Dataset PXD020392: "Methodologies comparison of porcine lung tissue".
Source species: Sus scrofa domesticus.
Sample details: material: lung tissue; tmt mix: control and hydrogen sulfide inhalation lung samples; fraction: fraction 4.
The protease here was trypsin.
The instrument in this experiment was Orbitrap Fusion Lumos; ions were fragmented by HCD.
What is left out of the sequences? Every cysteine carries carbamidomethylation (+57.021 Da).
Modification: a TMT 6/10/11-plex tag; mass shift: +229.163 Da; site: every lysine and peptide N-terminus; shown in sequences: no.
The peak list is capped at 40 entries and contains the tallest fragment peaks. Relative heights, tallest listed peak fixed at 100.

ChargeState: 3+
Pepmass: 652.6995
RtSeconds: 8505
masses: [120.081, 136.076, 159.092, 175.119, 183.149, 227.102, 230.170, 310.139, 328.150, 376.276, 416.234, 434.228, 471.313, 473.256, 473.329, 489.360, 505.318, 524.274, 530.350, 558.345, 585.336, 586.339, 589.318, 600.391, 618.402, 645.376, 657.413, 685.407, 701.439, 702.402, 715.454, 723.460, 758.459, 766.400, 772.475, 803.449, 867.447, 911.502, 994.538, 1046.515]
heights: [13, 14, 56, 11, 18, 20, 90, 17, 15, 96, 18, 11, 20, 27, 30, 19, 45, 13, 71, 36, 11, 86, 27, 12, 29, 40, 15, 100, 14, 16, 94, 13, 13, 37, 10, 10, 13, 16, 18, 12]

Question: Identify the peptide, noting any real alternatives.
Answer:
1. ADGIVPETWIDGPK [99%]

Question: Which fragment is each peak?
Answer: 159.09 = immonium W, 227.10 = internal-PE, 230.17 = whole tag, 310.14 = internal-PET-H2O, 328.15 = internal-PET, 376.28 = y1, 416.23 = b2, 473.26 = b3, 473.33 = y2, 530.35 = y3, 558.35 = a4, 586.34 = b4, 645.38 = y4, 657.41 = a5, 685.41 = b5, 758.46 = y5, 911.50 = b7, 994.54 = b8-H2O

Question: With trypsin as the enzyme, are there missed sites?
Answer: No missed cleavages.

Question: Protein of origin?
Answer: Large ribosomal subunit protein uL24m (MRPL24, F1RHJ1), residues 162 to 175.

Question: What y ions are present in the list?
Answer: y1, y2, y3, y4 and y5.